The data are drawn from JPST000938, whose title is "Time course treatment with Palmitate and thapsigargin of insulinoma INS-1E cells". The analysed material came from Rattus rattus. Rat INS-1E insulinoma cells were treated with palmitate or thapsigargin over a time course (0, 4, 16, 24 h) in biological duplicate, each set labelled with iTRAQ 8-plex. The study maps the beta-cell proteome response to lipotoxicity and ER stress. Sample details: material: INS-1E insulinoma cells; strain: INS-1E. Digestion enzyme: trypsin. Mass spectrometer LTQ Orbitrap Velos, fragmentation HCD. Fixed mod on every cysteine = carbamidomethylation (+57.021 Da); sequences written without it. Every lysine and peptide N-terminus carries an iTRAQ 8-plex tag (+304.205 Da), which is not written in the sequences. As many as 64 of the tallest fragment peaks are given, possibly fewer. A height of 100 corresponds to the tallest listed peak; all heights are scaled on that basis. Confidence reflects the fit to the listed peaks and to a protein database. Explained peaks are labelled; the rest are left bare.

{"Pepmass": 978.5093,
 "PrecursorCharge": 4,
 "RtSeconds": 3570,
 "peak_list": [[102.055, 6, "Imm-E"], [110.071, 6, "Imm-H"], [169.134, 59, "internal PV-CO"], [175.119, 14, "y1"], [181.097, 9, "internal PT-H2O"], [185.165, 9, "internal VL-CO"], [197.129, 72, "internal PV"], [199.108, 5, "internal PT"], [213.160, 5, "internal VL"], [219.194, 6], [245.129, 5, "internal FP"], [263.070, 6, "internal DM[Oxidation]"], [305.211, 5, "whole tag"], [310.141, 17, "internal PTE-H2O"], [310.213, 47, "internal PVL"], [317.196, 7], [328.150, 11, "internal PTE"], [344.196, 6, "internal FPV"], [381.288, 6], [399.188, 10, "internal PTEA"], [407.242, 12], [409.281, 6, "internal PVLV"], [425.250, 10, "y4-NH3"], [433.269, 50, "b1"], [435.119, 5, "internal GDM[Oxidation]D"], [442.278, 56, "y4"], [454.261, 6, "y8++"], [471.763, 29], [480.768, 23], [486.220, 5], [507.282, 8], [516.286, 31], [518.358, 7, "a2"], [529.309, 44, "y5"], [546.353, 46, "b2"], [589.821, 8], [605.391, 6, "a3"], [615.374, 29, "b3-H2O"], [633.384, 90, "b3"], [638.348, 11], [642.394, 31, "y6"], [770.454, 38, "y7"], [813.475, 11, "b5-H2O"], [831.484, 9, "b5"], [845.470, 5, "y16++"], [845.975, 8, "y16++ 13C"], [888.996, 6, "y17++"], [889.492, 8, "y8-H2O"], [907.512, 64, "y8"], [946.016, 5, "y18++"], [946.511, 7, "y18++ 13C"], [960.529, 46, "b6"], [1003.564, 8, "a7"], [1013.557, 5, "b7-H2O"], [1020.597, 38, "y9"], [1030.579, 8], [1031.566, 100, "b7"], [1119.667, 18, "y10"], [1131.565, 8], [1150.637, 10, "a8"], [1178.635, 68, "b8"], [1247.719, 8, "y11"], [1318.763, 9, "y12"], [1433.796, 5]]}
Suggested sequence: QLSPTEAFPVLVGDM[Oxidation]DNSGSLNAQVIHQLSPGLR (firm, 99%)
PTMs: oxidation on M15
Molecular formula: C163[13C]7H276N47[15N]O55S
Precursor mass error: -3.1 ppm
Bond coverage: 20 of 33
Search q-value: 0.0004
Measured neutral mass: 3910.008 Da
Order not shown by the fragments: P4-T5, P9-D16, G19-N22, P31-L33